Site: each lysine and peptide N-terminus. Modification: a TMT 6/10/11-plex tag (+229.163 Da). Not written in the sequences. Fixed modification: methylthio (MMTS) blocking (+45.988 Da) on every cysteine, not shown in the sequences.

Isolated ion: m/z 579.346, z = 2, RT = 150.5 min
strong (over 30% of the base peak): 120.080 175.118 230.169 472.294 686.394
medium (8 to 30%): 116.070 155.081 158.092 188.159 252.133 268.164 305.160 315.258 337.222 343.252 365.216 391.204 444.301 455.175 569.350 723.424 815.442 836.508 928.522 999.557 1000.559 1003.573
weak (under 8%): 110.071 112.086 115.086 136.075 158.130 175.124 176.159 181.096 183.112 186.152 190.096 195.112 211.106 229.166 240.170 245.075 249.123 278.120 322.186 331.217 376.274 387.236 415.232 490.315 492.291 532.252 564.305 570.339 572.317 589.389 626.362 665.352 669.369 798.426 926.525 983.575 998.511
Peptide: IEPPGLFR
Posterior probability: 0.99
Modifications: only the fixed ones
Molecular formula: C52[13C]4H89N12[15N]O13
Calculated mass: 1156.6807 Da
Explained intensity: 72%
Backbone bonds with an ion: 7 of 7
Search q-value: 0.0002
Residues the ladder does not order: none
Ions assigned: immonium R-NH3 112.09; immonium F 120.08; int. PG 155.08; y_1-NH3 158.09; y_1 175.12; int. PP 195.11; whole tag 230.17; int. PPG 252.13; int. PGL 268.16; y_2-NH3 305.16; a_1 315.26; y_2 322.19; b_1 343.25; int. PPGL 365.22; int. PGLF 415.23; a_2 444.30; b_2 472.29; y_4 492.29; b_3 569.35; precursor-H2O^2 570.34; y_5-NH3 572.32; y_6-NH3 669.37; y_6 686.39; b_5 723.42; y_7 815.44; b_6 836.51; b_7 983.58

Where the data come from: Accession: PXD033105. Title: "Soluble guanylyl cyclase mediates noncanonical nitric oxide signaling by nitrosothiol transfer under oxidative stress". Species listed for the study: Mus musculus and Rattus norvegicus. The sample was digested using trypsin. Mass spectrometer used: Q Exactive HF.